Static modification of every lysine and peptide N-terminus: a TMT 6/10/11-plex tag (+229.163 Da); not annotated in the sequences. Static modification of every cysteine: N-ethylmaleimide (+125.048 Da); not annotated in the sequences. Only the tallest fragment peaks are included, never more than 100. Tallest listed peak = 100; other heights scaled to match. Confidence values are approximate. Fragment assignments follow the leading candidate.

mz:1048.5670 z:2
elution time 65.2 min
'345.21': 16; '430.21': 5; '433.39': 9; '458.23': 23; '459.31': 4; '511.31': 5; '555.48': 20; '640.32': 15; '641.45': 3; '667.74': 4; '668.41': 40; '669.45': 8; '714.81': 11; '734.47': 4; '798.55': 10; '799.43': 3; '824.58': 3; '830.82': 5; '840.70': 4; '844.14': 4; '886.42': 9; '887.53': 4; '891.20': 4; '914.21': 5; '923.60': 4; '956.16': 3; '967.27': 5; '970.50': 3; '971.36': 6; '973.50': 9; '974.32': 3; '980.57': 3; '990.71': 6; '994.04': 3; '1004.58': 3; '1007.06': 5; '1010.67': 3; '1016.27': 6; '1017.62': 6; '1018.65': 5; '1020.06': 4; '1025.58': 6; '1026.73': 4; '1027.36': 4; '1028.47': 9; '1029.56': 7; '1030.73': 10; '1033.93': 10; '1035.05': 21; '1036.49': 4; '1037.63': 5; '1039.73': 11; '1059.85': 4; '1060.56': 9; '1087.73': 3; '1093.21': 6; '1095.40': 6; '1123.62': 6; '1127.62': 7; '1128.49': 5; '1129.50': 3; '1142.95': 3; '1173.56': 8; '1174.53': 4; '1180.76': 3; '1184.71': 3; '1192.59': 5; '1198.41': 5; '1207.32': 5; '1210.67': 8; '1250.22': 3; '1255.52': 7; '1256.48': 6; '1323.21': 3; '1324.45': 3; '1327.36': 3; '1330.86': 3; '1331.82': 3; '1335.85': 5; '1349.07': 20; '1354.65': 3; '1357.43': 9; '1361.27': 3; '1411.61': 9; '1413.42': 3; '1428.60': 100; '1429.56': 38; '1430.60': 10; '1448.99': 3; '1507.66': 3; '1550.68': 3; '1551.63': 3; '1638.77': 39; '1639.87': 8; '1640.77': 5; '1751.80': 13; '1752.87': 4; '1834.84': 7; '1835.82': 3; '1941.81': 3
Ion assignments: {"886.42": "y9", "973.50": "y10", "1060.56": "y11", "1173.56": "y12", "1428.60": "y15", "714.81": "y15++", "1638.77": "y17", "1751.80": "y18", "345.21": "b1", "458.23": "b2", "555.48": "b3", "668.41": "b4", "923.60": "b7", "1036.49": "b8", "1123.62": "b9", "1210.67": "b10", "1834.84": "b17", "1411.61": "y15-NH3", "1192.59": "b10-H2O", "430.21": "a2", "640.32": "a4", "1039.73": "parent-H2O++", "459.31": "b2 isotope", "669.45": "b4 isotope", "887.53": "y9 isotope", "974.32": "y10 isotope", "1174.53": "y12 isotope", "1429.56": "y15 isotope", "1639.87": "y17 isotope", "1752.87": "y18 isotope", "1835.82": "b17 isotope"}
Candidates:
1. DLPIPGTISSPGGGNLESR [near certain]
Chemical formula: C87[13C]4H151N24[15N]O31
Monoisotopic mass: 2095.1112 Da
Precursor mass error: +3.9 ppm
Intensity explained: 55%
Bonds covered: 9 of 18
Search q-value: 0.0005

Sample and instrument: Sample species: Mus musculus. Cleaved with trypsin. Fragmentation was carried out by CID, with LTQ Orbitrap Velos as the instrument. Fragment masses are of low resolution, good to about 0.5 m/z.